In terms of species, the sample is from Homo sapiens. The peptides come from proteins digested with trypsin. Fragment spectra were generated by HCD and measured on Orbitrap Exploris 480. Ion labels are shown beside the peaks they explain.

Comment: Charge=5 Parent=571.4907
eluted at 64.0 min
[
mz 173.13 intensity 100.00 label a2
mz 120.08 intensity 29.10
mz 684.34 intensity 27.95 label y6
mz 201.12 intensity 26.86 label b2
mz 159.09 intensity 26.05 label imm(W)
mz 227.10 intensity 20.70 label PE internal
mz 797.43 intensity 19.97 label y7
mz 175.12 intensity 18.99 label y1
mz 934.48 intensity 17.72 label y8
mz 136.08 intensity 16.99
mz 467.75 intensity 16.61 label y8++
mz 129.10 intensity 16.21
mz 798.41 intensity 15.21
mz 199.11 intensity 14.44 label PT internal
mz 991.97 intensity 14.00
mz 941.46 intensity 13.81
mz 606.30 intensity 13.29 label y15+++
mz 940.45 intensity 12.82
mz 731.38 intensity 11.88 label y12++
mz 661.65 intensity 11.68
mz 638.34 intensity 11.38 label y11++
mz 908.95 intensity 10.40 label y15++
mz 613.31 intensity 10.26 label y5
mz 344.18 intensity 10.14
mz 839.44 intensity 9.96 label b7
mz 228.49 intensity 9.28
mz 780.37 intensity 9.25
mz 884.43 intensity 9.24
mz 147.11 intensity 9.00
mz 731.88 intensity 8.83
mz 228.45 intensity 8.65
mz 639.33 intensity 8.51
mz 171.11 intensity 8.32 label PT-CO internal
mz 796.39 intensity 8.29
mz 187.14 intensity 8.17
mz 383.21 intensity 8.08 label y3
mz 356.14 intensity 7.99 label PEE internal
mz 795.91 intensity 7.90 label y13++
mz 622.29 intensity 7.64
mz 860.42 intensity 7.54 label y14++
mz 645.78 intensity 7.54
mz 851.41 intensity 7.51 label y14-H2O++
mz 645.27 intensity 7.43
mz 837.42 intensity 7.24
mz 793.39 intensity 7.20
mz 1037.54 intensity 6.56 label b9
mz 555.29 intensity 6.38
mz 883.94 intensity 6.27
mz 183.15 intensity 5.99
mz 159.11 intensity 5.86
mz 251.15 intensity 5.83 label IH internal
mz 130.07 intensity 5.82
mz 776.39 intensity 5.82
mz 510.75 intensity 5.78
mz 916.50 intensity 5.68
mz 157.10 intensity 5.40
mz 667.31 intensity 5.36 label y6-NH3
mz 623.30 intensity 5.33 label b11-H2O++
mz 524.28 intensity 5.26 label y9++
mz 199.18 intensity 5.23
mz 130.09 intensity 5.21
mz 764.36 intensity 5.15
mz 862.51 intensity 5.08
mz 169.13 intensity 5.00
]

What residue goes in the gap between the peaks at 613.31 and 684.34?
The gap is 71.03, which matches alanine (A), residue mass 71.04.

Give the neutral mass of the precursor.
With 1.00728 as the proton mass, (m/z − 1.00728) × 5 = 2852.417 Da.

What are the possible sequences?
SLQQRPEPTPEEWDLIHIATEAHR
Conf.: firm, 99%
Also possible: none close

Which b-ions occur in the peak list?
b2, b7 and b9.

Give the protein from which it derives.
Thyroid hormone receptor alpha (THRA, P10827), residues 153 to 176.